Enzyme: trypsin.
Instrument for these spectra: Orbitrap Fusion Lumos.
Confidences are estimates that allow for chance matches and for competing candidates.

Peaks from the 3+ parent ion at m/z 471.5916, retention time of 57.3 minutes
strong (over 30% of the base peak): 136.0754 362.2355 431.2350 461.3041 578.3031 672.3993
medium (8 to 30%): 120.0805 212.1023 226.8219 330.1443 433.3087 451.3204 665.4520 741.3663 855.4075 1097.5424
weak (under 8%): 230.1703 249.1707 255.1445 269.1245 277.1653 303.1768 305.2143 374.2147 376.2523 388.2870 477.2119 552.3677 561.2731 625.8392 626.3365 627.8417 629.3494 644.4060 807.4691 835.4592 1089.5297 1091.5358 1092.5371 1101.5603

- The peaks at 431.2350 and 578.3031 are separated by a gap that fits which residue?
  The spacing of 147.0681 matches phenylalanine (F), whose residue mass is 147.0684.

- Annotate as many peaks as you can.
  - 461.3041: b2
- 431.2350: y4
- 578.3031: y5
- 672.3993: b4
- 136.0754: imm Y
- 362.2355: b1
- 433.3087: a2
- 120.0805: imm F
- 741.3663: y6
- 212.1023: int PN
- 855.4075: y7
- 644.4060: a4
- 303.1768: y2
- 305.2143: cleaved tag
- 374.2147: y3
- 807.4691: a5
- 561.2731: y5-NH3
- 835.4592: b5

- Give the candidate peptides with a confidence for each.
  (tmtpro)-GVPNYFGAQR
Confidence: confident, 99%
Next best: none close

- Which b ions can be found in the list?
  b1, b2, b4 and b5.